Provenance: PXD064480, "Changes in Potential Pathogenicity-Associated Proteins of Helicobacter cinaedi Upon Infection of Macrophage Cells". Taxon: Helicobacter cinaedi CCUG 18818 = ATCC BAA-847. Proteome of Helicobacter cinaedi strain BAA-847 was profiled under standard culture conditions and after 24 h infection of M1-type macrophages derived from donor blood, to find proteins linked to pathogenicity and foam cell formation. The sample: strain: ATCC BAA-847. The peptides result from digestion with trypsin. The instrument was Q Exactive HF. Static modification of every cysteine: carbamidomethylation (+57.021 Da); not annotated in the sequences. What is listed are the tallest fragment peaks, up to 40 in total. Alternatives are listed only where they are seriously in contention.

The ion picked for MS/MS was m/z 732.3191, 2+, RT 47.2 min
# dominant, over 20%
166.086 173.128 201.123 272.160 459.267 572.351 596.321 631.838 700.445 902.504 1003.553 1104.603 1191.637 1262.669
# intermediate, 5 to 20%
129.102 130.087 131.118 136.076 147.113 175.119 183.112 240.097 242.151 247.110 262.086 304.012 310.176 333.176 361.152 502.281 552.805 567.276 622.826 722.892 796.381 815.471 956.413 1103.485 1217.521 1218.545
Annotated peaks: 147.11 = y1 +K; 310.18 = y2 +Y; 567.28 = y4 +EQ; 796.38 = y6 +TQ; 956.41 = y7 +C; 1103.49 = y8 +F; 1217.52 = y9 +N; 247.11 = b2 +VM[Oxidation]; 361.15 = b3 +N; 129.10 = y1-H2O; 130.09 = y1-NH3; 183.11 = b2-CH4SO; 136.08 = imm Y
Best candidate: VM[Oxidation]NFCTQEQYK - 0.90
Mods: oxidation on M2
Elemental formula: C62H94N16O21S2
Share of listed intensity explained: 17%
Backbone bonds with an ion: 7 of 10
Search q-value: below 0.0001
Protein's organism: Helicobacter cinaedi
Measured neutral mass: 1462.624 Da